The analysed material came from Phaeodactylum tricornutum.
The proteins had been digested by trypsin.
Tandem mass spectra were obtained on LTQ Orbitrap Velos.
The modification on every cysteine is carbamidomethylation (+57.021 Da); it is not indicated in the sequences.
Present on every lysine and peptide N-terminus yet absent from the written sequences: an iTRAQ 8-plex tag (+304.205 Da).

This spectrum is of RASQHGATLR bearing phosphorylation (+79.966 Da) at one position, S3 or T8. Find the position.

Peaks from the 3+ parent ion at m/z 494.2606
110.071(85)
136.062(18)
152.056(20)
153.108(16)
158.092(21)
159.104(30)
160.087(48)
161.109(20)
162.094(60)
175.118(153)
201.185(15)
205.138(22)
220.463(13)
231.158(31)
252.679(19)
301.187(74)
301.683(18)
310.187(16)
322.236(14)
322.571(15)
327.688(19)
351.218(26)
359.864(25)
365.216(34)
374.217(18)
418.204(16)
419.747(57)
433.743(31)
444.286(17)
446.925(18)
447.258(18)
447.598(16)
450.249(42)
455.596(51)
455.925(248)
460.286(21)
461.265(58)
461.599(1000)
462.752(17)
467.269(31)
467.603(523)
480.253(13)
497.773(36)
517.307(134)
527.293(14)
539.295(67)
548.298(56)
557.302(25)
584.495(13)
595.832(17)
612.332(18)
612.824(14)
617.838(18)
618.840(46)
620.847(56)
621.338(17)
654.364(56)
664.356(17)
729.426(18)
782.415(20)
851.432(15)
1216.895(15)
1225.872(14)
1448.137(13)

So it is S3: RAS(ph)QHGATLR. The observation of y4 at 460.286, y5 at 517.307 and y6 at 654.364 is consistent with S3 and inconsistent with T8.

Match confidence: 0.99
Fragment matches:
* 110.071 = imm H
* 158.092 = y1-NH3
* 175.118 = y1
* 231.158 = b1 2+
* 301.187 = b3-H3PO4 2+
* 327.688 = y6 2+
* 365.216 = b4-H3PO4 2+
* 433.743 = b5-H3PO4 2+
* 460.286 = y4
* 461.599 = p-H3PO4 3+
* 497.773 = b7-H3PO4 2+
* 517.307 = y5
* 548.298 = b8-H3PO4 2+
* 654.364 = y6
* 729.426 = b4-H3PO4
* 782.415 = y7